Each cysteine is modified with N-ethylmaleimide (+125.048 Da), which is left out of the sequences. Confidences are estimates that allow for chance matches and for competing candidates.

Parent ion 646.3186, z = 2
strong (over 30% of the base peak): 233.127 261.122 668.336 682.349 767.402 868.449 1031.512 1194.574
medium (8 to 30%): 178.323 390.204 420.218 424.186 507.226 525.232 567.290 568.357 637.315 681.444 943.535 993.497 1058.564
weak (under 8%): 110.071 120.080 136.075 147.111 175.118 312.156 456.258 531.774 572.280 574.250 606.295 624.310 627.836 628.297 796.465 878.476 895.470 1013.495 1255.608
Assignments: {"175.12": "y1", "420.22": "y4", "567.29": "y5", "668.34": "y6", "767.40": "y7", "868.45": "y8", "1031.51": "y9", "1194.57": "y10", "261.12": "b2", "424.19": "b3", "525.23": "b4", "1013.50": "y9-H2O", "507.23": "b4-H2O", "606.30": "b5-H2O", "233.13": "a2", "637.32": "precursor-H2O²⁺", "120.08": "F immonium", "136.08": "Y immonium"}
First choice: PYYTVTFGTSR (prob. 99%)
Calculated monoisotopic mass: 1290.6245 Da; Matched intensity: 70%; Bond coverage: 8 of 10; Residues whose order the peaks leave open: G8-S10

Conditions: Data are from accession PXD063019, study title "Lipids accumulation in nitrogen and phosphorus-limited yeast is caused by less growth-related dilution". The study's record names Yarrowia lipolytica and Rhodotorula toruloides. The sample: strain: IFO0880; material: cells; method: label-free data-dependent acquisition, Orbitrap Fusion Lumos. Cleaved with trypsin. Method used for fragmentation: HCD.